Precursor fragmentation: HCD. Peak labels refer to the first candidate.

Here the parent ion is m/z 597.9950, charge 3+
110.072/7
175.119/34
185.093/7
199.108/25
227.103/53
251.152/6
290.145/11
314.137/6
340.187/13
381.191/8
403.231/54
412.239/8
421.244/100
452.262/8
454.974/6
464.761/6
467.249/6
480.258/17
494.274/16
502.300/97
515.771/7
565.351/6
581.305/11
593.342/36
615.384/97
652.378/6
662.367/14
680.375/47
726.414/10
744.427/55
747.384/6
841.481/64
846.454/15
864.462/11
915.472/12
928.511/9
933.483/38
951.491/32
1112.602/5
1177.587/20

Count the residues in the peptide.
Residue count: 17.

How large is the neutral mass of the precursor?
It is 1790.963 Da, since (m/z − 1.00728) × 3 gives that value.

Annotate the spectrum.
175.119 [y1], 290.145 [y2], 403.231 [y3], 502.300 [y4], 615.384 [y5], 744.427 [y6], 841.481 [y7], 421.244 [y7++], 928.511 [y8], 464.761 [y8++], 1112.602 [y10], 480.258 [b5], 593.342 [b6], 680.375 [b7], 864.462 [b9], 951.491 [b10], 1177.587 [b12], 726.414 [y6-H2O], 412.239 [y7-H2O++], 662.367 [b7-H2O], 846.454 [b9-H2O], 933.483 [b10-H2O], 467.249 [b10-H2O++], 515.771 [b11-H2O++], 452.262 [a5], 565.351 [a6], 652.378 [a7], 185.093 [int. SP], 199.108 [int. PE-CO], 227.103 [int. PE], 251.152 [int. HL], 314.137 [int. SPE], 340.187 [int. PEI], 381.191 [int. SGVH], 110.072 [H immonium]

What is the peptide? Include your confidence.
#1 VSGVHLSPSSPEIVLDR (prob. 0.98)

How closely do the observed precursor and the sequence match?
By calculation the m/z is 597.9915, which means an error of +5.9 ppm.

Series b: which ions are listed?
b5, b6, b7, b9, b10 and b12.